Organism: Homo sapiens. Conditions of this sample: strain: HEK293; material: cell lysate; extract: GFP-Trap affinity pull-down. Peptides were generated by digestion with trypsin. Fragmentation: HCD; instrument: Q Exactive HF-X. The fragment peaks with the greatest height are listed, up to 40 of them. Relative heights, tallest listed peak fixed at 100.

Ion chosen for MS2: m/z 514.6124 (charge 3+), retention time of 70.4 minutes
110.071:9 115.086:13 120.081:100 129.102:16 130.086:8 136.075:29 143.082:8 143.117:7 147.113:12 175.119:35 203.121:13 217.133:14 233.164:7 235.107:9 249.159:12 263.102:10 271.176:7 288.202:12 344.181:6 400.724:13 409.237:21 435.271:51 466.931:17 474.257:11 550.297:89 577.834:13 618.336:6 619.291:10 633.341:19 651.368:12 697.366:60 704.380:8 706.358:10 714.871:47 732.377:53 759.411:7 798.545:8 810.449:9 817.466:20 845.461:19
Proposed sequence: IYRQGNLFDFLR, probability 99%
PTMs: none
Chemical formula: C72H108N20O18
Theoretical neutral mass: 1540.8150 Da
Precursor mass error: +0.2 ppm
Interpreted peaks: imm F (120.081), y4 (550.297), y5 (697.366), b6 (732.377), y3 (435.271), y11++ (714.871), y1 (175.119), imm Y (136.075), a7 (817.466), b7 (845.461), y10++ (633.341), b3++ (217.133), a2 (249.159), y2 (288.202), int. FD (263.102), y11-NH3++ (706.358), y6 (810.449), int. FD-CO (235.107), a6 (704.380), y2-NH3 (271.176), b5 (618.336)